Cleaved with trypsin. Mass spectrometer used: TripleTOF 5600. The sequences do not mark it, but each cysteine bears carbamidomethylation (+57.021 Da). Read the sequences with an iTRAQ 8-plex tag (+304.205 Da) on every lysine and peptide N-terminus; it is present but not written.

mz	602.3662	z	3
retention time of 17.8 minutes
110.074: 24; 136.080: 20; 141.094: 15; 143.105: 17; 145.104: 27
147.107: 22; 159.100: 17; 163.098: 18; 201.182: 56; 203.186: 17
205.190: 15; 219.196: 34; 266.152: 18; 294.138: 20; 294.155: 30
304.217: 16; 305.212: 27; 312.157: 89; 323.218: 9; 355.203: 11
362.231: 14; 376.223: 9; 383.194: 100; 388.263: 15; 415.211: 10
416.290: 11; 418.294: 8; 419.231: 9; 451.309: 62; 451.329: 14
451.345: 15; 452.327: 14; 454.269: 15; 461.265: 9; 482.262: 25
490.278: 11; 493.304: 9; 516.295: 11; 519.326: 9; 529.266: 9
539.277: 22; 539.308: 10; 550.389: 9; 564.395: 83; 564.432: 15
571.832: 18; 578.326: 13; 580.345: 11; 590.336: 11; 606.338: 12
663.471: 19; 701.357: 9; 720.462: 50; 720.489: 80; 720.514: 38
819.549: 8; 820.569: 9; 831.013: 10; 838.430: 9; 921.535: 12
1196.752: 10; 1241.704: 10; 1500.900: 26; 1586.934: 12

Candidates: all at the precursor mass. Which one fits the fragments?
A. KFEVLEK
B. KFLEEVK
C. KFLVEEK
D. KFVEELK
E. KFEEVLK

Chosen: E (KFEEVLK).

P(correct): 0.95
Matched peaks:
* 451.31 = y1+
* 461.27 = y5++
* 564.40 = y2+
* 571.83 = b4++
* 663.47 = y3+
* 921.54 = y5+
* 1241.70 = b5+